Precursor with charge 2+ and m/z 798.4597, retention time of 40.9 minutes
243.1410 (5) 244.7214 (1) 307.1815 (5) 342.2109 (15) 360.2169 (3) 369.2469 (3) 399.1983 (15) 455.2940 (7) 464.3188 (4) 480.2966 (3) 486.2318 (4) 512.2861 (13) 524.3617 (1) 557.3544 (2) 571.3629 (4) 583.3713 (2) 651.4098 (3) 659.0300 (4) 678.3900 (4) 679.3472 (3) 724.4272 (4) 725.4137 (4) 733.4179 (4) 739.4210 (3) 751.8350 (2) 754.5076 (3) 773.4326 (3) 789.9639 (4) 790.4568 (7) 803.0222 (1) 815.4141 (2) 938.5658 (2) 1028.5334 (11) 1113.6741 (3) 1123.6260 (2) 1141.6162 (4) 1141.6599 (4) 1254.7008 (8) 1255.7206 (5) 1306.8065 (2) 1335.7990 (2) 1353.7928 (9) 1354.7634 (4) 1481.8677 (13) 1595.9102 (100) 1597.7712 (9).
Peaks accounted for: y3 +HDK 399.1983 | y4 +I 512.2861 | y9 1028.5334 | y10 +L 1141.6162 | y11 +I 1254.7008 | y12 +V 1353.7928 | y13 +K 1481.8677 | b2 +NK 243.1410 | b3 +V 342.2109 | b4 +I 455.2940 | b13(2+) 725.4137 | y10-H2O 1123.6260 | b6-H2O 651.4098 | precursor 1595.9102
Plausible peptides:
#1 NKVILTLNSTIHDK, 99%
Theoretical neutral mass: 1594.9043 Da
Matched intensity: 66%
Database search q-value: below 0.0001
Taxon: Flavobacterium johnsoniae
Precursor neutral mass: 1594.905 Da

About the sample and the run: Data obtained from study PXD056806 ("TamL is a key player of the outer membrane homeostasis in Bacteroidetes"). The sample was prepared from Flavobacterium johnsoniae. Sample conditions: medium: CYE medium. The proteins had been digested by trypsin. The spectra were recorded on timsTOF Pro.